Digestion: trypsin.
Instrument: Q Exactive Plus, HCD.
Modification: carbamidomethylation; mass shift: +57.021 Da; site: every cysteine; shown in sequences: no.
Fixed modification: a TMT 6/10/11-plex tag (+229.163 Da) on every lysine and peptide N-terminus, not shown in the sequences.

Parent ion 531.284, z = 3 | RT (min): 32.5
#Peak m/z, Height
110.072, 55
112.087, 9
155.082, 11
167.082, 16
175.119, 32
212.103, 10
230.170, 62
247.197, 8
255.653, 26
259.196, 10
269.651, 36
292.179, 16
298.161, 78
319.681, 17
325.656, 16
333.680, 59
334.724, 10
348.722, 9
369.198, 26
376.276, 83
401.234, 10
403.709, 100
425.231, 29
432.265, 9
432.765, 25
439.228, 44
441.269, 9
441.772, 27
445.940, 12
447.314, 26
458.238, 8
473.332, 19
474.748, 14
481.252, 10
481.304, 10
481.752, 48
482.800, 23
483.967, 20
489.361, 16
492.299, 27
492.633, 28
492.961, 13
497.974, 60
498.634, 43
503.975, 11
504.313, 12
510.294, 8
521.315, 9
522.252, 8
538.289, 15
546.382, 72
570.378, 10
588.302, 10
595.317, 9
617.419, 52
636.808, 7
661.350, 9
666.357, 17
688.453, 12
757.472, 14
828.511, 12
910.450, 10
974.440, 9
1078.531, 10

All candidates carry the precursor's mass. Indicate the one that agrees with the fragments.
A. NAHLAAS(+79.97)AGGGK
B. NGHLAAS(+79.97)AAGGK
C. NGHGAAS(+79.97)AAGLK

C, which is NGHGAAS(+79.97)AAGLK. b and y ions matched to peaks: 1 for A, 4 for B and 13 for C.

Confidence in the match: 99%
Assigned peaks: 376.276: y1 | 489.361: y2 | 546.382: y3 | 617.419: y4 | 688.453: y5 | 401.234: b2 | 538.289: b3 | 269.651: b3++ | 595.317: b4 | 298.161: b4++ | 666.357: b5 | 333.680: b5++ | 369.198: b6++ | 757.472: y6-H3PO4 | 828.511: y7-H3PO4 | 403.709: b7-H3PO4++ | 439.228: b8-H3PO4++ | 474.748: b9-H3PO4++ | 510.294: a3 | 110.072: immonium H | 230.170: whole tag